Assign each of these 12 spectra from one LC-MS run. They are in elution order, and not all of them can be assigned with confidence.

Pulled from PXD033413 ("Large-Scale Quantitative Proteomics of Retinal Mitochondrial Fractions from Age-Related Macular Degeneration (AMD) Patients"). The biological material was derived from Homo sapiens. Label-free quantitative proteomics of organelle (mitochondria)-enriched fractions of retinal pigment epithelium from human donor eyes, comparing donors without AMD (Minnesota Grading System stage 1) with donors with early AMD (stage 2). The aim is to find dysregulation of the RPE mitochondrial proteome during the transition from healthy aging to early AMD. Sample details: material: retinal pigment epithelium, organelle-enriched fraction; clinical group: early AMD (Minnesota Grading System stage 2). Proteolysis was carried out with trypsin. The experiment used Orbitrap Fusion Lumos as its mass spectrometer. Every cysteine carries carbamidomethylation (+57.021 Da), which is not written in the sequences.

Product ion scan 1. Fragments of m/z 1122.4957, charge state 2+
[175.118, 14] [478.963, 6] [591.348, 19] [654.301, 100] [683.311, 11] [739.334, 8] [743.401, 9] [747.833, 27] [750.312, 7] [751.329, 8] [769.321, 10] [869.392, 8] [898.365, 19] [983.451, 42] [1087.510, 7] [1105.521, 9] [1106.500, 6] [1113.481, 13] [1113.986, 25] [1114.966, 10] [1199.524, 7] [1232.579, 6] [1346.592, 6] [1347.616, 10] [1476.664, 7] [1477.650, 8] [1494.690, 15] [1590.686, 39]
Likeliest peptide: YDVEKDEPVRDEN[+0.9840]GYCVR, probability 0.90
Modified residues: deamidation on N13 | Chemical formula: C94H142N26O36S | Calculated monoisotopic mass: 2242.9801 Da | Share of listed intensity explained: 73% | Organism: Homo sapiens | Precursor neutral mass: 2242.977 Da
Assigned peaks:
175.12 → y(1)
654.30 → y(5)
683.31 → y(11)++
747.83 → y(12)++
769.32 → y(6)
869.39 → y(14)++
898.37 → y(7)
983.45 → y(16)++
1113.48 → p-H2O++
1113.99 → p-NH3++
1347.62 → y(11)-H2O
1476.66 → y(12)-H2O
1477.65 → y(12)-NH3
1590.69 → b(13)

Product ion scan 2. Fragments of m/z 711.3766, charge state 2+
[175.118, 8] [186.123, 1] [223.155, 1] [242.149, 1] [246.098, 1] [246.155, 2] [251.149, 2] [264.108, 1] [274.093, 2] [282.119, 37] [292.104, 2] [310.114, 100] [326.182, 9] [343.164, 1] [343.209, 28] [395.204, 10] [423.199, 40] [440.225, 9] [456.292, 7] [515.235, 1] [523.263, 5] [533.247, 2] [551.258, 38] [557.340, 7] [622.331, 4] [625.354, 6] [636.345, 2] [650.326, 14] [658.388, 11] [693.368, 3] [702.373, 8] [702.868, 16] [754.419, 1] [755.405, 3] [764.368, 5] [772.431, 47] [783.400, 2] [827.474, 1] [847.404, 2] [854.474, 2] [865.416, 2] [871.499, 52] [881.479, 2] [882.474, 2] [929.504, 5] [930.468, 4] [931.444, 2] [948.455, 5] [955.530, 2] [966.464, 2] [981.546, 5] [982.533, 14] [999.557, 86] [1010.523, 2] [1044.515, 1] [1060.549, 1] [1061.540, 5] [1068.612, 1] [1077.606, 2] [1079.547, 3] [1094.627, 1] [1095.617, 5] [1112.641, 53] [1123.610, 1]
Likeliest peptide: [+27.9949]-SGHLQVNTTLPAR, probability 0.60 or S[+27.9949]GHLQVNTTLPAR, probability 0.25
Organism: Homo sapiens | Precursor neutral mass: 1420.739 Da
Assigned peaks (top candidate):
175.12 → y(1)
223.16 → internal HL-CO
242.15 → internal LQ
246.16 → y(2)
251.15 → internal HL
282.12 → a(3)
292.10 → b(3)-H2O
310.11 → b(3)
326.18 → y(3)-NH3
343.21 → y(3)
395.20 → a(4)
423.20 → b(4)
456.29 → y(4)
523.26 → a(5)
533.25 → b(5)-H2O
551.26 → b(5)
557.34 → y(5)
622.33 → a(6)
625.35 → y(11)++
650.33 → b(6)
658.39 → y(6)
702.37 → p-H2O++
702.87 → p-NH3++
754.42 → y(7)-H2O
755.41 → y(7)-NH3
764.37 → b(7)
772.43 → y(7)
847.40 → b(8)-H2O
854.47 → y(8)-NH3
865.42 → b(8)
871.50 → y(8)
948.46 → b(9)-H2O
966.46 → b(9)
981.55 → y(9)-H2O
982.53 → y(9)-NH3
999.56 → y(9)
1061.54 → b(10)-H2O
1079.55 → b(10)
1094.63 → y(10)-H2O
1095.62 → y(10)-NH3
1112.64 → y(10)

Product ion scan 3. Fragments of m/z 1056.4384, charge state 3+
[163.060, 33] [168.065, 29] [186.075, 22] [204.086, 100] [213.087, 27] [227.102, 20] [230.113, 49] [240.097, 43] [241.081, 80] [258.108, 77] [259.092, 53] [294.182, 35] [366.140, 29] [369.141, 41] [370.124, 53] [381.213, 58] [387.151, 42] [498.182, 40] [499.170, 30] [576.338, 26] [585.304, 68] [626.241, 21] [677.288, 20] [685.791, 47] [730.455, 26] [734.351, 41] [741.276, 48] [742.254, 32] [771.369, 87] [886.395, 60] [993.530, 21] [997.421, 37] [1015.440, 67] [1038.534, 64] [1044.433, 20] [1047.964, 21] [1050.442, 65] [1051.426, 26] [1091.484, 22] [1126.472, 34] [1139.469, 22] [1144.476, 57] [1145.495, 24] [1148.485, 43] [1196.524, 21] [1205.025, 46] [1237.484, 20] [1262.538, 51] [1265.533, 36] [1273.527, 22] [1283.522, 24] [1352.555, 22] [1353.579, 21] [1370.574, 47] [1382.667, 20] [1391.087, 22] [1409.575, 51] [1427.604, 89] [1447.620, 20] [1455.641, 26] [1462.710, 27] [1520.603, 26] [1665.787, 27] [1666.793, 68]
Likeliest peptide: QEEEQDLD[-18.0106]GEKGPSSEGPEEEDGEGFSFK, probability 0.50 or QEEEQDLDGEKGPS[-18.0106]SEGPEEEDGEGFSFK, probability 0.10 or QEEEQDLDGEKGPSS[-18.0106]EGPEEEDGEGFSFK, probability 0.10 or QEEEQDLDGEKGPSSE[-18.0106]GPEEEDGEGFSFK, probability 0.05 or something else, probability 0.25
Precursor neutral mass: 3166.293 Da
Assigned peaks (top candidate):
227.10 → internal PE
230.11 → a(2)
240.10 → b(2)-H2O
241.08 → b(2)-NH3
258.11 → b(2)
259.09 → internal EE
294.18 → y(2)
369.14 → b(3)-H2O
370.12 → b(3)-NH3
381.21 → y(3)
387.15 → b(3)
498.18 → b(4)-H2O
499.17 → b(4)-NH3
585.30 → y(5)
626.24 → b(5)-H2O
685.79 → y(12)++
741.28 → b(6)-H2O
742.25 → b(6)-NH3
771.37 → y(7)
886.40 → y(8)
997.42 → y(9)-H2O
1015.44 → y(9)
1050.44 → p-H2O+++
1126.47 → y(10)-H2O
1139.47 → y(22)-H2O++
1144.48 → y(10)
1148.49 → y(22)++
1205.03 → y(23)++
1262.54 → y(24)++
1265.53 → b(11)-H2O
1273.53 → y(11)
1352.56 → y(12)-H2O
1370.57 → y(12)
1391.09 → y(26)++
1409.58 → y(13)-H2O
1427.60 → y(13)

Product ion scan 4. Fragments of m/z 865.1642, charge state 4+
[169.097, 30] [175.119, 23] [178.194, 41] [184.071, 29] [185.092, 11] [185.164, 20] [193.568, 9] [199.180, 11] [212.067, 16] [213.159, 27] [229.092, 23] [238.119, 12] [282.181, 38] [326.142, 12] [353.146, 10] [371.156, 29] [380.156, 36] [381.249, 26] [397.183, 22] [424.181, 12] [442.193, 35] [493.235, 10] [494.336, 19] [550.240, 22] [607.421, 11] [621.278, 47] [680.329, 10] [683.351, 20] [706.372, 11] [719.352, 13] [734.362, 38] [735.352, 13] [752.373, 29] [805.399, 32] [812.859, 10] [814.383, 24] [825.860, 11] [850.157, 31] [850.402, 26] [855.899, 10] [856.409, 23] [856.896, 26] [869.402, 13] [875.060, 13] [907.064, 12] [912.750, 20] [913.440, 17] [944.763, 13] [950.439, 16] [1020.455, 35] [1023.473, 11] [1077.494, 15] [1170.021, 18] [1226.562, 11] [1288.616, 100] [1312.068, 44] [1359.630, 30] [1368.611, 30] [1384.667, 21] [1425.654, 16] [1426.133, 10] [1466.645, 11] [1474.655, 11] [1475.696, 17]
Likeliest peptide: NNPAIVIIGNNGQIHYDHQND[-18.0106]GASQALASCQR, probability 0.25 or NNPAIVIIGNNGQIHYDHQNDGAS[-18.0106]QALASCQR, probability 0.05 or something else, probability 0.70
Precursor neutral mass: 3456.628 Da
Assigned peaks (top candidate):
175.12 → y(1)
212.07 → b(2)-NH3
229.09 → b(2)
282.18 → internal PAI
326.14 → b(3)
380.16 → b(4)-NH3
381.25 → internal PAIV
397.18 → b(4)
493.24 → b(5)-NH3
494.34 → internal PAIVI
550.24 → y(4)
607.42 → internal PAIVII
621.28 → y(5)
734.36 → y(6)
805.40 → y(7)
812.86 → y(15)++
875.06 → y(24)+++
912.75 → y(25)+++
950.44 → y(26)+++
1020.46 → y(18)++
1226.56 → y(22)++
1312.07 → y(24)++
1359.63 → y(13)
1368.61 → y(25)++

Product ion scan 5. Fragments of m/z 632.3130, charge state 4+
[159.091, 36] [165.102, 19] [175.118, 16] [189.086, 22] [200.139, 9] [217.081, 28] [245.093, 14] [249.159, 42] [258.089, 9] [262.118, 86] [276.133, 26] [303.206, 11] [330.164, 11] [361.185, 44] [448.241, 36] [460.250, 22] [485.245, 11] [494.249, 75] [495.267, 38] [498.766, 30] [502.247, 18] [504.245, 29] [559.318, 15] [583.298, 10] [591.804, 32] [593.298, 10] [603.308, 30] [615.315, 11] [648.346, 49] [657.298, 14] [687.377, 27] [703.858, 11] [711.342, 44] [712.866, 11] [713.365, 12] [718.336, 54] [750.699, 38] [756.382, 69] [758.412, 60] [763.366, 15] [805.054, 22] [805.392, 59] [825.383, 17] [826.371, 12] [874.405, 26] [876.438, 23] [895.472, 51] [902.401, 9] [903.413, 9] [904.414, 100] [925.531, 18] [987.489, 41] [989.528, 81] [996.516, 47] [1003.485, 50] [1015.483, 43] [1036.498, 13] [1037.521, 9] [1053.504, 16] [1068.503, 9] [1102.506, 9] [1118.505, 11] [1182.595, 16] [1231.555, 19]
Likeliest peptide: IYSRPD[-18.0106]DSVSELWTHAQVVGER, probability 0.35 or IYSRPDD[-18.0106]SVSELWTHAQVVGER, probability 0.35 or IYS[-18.0106]RPDDSVSELWTHAQVVGER, probability 0.10 or IYSRPDDS[-18.0106]VSELWTHAQVVGER, probability 0.10 or something else, probability 0.10
Organism: Homo sapiens | Precursor neutral mass: 2525.223 Da
Assigned peaks (top candidate):
159.09 → immonium W
175.12 → y(1)
189.09 → internal SE-CO
217.08 → internal SE
249.16 → a(2)
330.16 → internal SEL
361.19 → y(3)
448.24 → y(8)++
460.25 → y(4)
498.77 → y(9)++
559.32 → y(5)
591.80 → y(10)++
648.35 → y(11)++
687.38 → y(6)
703.86 → y(12)-H2O++
712.87 → y(12)++
713.37 → y(12)++ isotope
750.70 → y(20)+++
756.38 → y(13)++
758.41 → y(7)
805.05 → y(21)+++
805.39 → y(21)+++ isotope
895.47 → y(8)
987.49 → a(9)
996.52 → y(9)
1015.48 → b(9)
1102.51 → b(10)
1182.60 → y(10)
1231.56 → b(11)

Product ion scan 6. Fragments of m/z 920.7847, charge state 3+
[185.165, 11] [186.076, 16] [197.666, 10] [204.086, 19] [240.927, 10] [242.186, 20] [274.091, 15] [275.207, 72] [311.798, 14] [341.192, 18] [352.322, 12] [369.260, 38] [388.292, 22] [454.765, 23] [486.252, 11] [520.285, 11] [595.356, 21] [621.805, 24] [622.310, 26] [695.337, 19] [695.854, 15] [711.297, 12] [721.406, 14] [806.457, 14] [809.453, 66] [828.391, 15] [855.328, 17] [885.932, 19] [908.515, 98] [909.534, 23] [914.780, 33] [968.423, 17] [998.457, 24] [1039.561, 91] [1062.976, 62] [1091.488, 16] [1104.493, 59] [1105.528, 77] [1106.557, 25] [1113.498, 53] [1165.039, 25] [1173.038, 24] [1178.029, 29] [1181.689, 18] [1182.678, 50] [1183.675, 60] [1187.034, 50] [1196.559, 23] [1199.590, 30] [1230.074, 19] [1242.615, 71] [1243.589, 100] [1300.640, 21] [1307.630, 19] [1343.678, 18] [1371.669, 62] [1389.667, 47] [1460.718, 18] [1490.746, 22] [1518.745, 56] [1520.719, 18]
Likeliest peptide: LVRPEVDVMCTAFHD[-18.0106]NEETFLKK, probability 0.70 or LVRPEVDVMCTAFHDNE[-18.0106]ETFLKK, probability 0.15 or something else, probability 0.15
Organism: Homo sapiens | Precursor neutral mass: 2759.332 Da
Assigned peaks (top candidate):
185.17 → a(2)
242.19 → internal LK
275.21 → y(2)
369.26 → b(3)
388.29 → y(3)
454.77 → b(8)++
520.29 → b(9)++
595.36 → b(5)
621.81 → y(10)++
622.31 → y(10)++ isotope
695.34 → y(11)++
809.45 → b(7)
828.39 → b(14)++
908.52 → b(8)
914.78 → p-H2O+++
998.46 → b(17)++
1039.56 → b(9)
1062.98 → b(18)++
1104.49 → b(19)-H2O++
1113.50 → b(19)++
1178.03 → b(20)-H2O++
1187.03 → b(20)++
1196.56 → y(20)++
1199.59 → b(10)
1242.62 → y(10)
1243.59 → b(21)++
1300.64 → b(11)
1307.63 → b(22)++
1343.68 → a(12)
1371.67 → b(12)
1389.67 → y(11)
1460.72 → y(12)
1490.75 → a(13)
1518.75 → b(13)

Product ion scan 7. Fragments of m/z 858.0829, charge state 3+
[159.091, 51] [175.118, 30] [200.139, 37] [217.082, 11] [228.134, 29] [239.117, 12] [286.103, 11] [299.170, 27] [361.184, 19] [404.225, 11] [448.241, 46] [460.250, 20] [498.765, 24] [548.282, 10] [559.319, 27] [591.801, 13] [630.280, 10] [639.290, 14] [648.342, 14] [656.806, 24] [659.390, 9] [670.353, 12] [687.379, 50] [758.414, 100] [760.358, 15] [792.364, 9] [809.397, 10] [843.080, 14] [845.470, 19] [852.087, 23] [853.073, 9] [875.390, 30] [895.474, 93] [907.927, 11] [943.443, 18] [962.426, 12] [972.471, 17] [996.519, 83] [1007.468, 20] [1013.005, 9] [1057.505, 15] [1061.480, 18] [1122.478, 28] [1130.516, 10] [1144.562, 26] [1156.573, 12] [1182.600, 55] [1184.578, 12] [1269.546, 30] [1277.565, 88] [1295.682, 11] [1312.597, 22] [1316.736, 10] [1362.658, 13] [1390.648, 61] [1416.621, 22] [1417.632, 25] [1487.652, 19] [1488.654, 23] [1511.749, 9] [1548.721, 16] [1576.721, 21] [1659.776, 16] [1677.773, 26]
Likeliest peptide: IYS[+27.9949]RPDDSVSELWTHAQVVGER, probability 0.70 or [+27.9949]-IYSRPDDSVSELWTHAQVVGER, probability 0.15 or something else, probability 0.15
Organism: Homo sapiens | Precursor neutral mass: 2571.227 Da
Assigned peaks (top candidate):
159.09 → immonium W
175.12 → y(1)
200.14 → internal QV-CO
217.08 → internal SE
228.13 → internal QV
299.17 → internal AQV
361.18 → y(3)
448.24 → y(8)++
460.25 → y(4)
498.77 → y(9)++
548.28 → b(4)
559.32 → y(5)
591.80 → y(10)++
630.28 → b(11)-H2O++
639.29 → b(11)++
648.34 → y(11)++
670.35 → y(6)-NH3
687.38 → y(6)
758.41 → y(7)
760.36 → b(6)
852.09 → p-H2O+++
875.39 → b(7)
895.47 → y(8)
907.93 → b(15)++
943.44 → b(16)++
962.43 → b(8)
996.52 → y(9)
1007.47 → b(17)++
1061.48 → b(9)
1130.52 → b(10)-H2O
1182.60 → y(10)
1277.57 → b(11)
1295.68 → y(11)
1362.66 → a(12)
1390.65 → b(12)
1511.75 → y(13)
1576.72 → b(13)
1659.78 → b(14)-H2O
1677.77 → b(14)

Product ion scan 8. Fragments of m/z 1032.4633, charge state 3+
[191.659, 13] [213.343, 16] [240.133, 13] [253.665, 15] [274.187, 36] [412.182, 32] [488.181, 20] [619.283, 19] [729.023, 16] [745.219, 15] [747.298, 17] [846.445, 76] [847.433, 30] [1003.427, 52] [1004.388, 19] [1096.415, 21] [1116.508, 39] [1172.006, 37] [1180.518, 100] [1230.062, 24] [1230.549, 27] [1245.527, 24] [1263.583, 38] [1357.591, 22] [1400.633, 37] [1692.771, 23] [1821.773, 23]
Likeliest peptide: YDGSTIVPGEQGAEYQHFIQQCTD[-18.0106]DVR, probability 0.15 or YDGSTIVPGEQGAEYQHFIQQCTDD[-18.0106]VR, probability 0.15 or YDGSTIVPGEQGAEYQHFIQQCT[-18.0106]DDVR, probability 0.05 or something else, probability 0.65
Precursor neutral mass: 3094.368 Da
Assigned peaks (top candidate):
274.19 → y(2)
412.18 → internal PGEQ
747.30 → y(6)
1003.43 → y(8)
1116.51 → y(9)
1172.01 → y(20)-NH3++
1180.52 → y(20)++
1230.06 → y(21)++
1263.58 → y(10)
1400.63 → y(11)

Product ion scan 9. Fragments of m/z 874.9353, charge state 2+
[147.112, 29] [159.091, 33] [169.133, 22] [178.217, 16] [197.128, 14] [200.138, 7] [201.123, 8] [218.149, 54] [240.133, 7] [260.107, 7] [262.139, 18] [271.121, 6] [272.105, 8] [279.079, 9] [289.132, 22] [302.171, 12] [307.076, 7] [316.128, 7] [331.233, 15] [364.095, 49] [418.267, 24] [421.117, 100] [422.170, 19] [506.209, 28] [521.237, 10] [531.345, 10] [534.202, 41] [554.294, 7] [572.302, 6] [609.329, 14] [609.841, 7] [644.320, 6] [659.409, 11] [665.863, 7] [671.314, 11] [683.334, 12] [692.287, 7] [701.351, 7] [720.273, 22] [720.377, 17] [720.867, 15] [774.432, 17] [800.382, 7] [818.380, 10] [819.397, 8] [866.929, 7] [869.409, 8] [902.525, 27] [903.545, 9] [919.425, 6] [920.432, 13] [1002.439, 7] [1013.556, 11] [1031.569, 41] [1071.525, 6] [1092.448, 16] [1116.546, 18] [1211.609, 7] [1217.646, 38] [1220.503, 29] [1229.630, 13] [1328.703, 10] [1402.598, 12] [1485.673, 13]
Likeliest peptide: EGISFHFTPVLVCKD, probability 0.80 or something else, probability 0.20
Precursor neutral mass: 1747.856 Da
Assigned peaks:
262.14 → y(2)
422.17 → y(3)
521.24 → y(4)
671.31 → b(6)
818.38 → b(7)
919.43 → b(8)

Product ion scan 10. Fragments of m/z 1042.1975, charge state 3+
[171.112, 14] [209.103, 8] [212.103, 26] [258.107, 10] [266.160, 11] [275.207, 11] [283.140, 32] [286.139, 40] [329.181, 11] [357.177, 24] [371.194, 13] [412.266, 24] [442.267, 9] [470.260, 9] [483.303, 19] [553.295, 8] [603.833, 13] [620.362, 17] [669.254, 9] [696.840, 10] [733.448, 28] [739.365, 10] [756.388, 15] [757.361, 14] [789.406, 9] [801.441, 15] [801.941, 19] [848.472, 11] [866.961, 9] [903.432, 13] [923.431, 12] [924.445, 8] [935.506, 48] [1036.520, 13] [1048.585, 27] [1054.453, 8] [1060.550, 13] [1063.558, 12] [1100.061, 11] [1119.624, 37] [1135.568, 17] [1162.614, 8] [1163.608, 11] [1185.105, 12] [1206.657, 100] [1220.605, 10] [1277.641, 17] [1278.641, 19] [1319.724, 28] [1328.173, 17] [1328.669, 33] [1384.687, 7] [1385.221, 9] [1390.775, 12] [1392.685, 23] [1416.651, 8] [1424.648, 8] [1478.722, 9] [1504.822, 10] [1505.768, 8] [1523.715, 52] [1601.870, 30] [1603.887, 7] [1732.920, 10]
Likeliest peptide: S[+27.9949]GLAIVSQHDLDQLQADAINAFGESLQKK, probability 0.35 or something else, probability 0.65
Precursor neutral mass: 3123.571 Da
Assigned peaks:
275.21 → y(2)
286.14 → b(3)
329.18 → a(4)
357.18 → b(4)
442.27 → a(5)
470.26 → b(5)
696.84 → b(13)++
866.96 → y(16)++
1278.64 → y(23)++
1328.17 → y(24)++
1328.67 → y(24)++ isotope
1392.69 → b(13)
1505.77 → b(14)
1732.92 → y(16)

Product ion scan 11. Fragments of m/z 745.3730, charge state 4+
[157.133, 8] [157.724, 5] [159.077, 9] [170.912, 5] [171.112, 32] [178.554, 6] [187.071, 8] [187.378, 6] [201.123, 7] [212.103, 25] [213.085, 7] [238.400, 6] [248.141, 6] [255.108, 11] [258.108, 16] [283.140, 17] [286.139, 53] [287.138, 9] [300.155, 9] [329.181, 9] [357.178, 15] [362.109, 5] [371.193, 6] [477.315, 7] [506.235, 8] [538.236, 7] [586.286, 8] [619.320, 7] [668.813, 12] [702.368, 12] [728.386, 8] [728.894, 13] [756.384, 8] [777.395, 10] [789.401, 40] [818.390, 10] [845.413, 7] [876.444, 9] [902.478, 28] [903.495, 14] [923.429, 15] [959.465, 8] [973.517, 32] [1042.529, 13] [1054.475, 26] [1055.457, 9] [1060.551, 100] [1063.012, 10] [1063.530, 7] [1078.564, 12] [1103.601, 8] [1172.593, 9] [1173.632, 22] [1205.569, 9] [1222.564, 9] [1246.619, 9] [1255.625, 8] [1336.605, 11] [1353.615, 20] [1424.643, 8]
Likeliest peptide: VADALTNAVAHVDDMPNALSALSD[-18.0106]LHAHK, probability 0.35 or something else, probability 0.65
Precursor neutral mass: 2977.463 Da
Assigned peaks:
159.08 → internal SA
171.11 → b(2)
187.07 → internal AD
201.12 → internal LS
212.10 → internal PN
258.11 → internal ADA
283.14 → internal PNA
286.14 → b(3)
300.16 → internal DAL
329.18 → a(4)
357.18 → b(4)
371.19 → internal ADAL
702.37 → y(6)
728.39 → y(14)++
728.89 → y(14)++ isotope
756.38 → b(8)
789.40 → y(7)
902.48 → y(8)
973.52 → y(9)
1042.53 → y(10)-H2O
1060.55 → y(10)
1173.63 → y(11)
1246.62 → y(24)-NH3++

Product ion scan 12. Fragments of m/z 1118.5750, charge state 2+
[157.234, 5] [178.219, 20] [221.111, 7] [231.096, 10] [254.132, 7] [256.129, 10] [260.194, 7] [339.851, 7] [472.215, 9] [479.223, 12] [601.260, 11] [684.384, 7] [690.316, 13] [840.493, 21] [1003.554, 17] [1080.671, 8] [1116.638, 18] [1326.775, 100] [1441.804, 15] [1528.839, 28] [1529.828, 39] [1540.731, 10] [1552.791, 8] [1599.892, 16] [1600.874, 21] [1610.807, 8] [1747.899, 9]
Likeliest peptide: TATESFASDPILYRPVAVALD, probability 0.90
Modified residues: none | Chemical formula: C101H158N24O33 | Calculated monoisotopic mass: 2235.1423 Da | Share of listed intensity explained: 57% | Organism: Homo sapiens | Precursor neutral mass: 2235.135 Da | Specificity: one end was not made by the enzyme
Assigned peaks:
231.10 → internal TE
256.13 → b(3)-H2O
684.38 → y(7)
690.32 → b(7)-H2O
840.49 → y(8)
1003.55 → y(9)
1116.64 → y(10)
1326.78 → y(12)
1441.80 → y(13)
1528.84 → y(14)
1599.89 → y(15)